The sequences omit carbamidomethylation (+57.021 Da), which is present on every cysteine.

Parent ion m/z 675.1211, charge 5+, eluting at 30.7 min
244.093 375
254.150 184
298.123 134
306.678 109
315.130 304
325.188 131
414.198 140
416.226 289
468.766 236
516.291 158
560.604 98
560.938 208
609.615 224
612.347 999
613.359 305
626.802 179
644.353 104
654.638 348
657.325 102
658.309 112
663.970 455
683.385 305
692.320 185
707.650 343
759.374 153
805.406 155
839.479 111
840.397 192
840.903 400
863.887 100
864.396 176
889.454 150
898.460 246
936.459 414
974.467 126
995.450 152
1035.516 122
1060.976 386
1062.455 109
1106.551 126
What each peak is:
ion	m/z
y(6)	612.347
b(18)³⁺	663.970
b(19)²⁺	1060.976
b(19)³⁺	707.650
y(7)	683.385
y(4)	416.226
y(10)²⁺	468.766
b(17)³⁺	609.615
internal PGV	254.150
b(18)²⁺	995.450
internal PGVA	325.188
y(9)	839.479
y(6)²⁺	306.678
Plausible peptides: {"RGGHHRPDSSTLHTDDGYMPMSPGVAPVPSGR": "probable"}
Modifications: none
Molecular formula: C141H219N47O46S2
Calculated monoisotopic mass: 3370.5684 Da
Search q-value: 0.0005
Source protein: Insulin receptor substrate 1 (IRS1, P35568)
Observed mass: 3370.569 Da
Residues the ladder does not order: R1-G17, P20-S22, G24-V25, P27-V28, P29-R32
Looks chimeric with: VQEQVHTLLSQDQAQAAR, charge 3, m/z 674.69; its peaks: y(5) 516.291, y(6) 644.353, y(7) 759.374, y(9) 974.467

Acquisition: The sample was sourced from Homo sapiens. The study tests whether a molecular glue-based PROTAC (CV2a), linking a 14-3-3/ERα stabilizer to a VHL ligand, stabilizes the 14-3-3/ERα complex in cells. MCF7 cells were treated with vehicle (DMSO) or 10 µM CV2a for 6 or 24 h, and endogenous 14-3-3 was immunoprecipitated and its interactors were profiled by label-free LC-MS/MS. The sample: strain: MCF7; material: cells; extract: pan-14-3-3 immunoprecipitation. enzyme=trypsin. Precursors were fragmented using HCD; instrument: Orbitrap Exploris 480.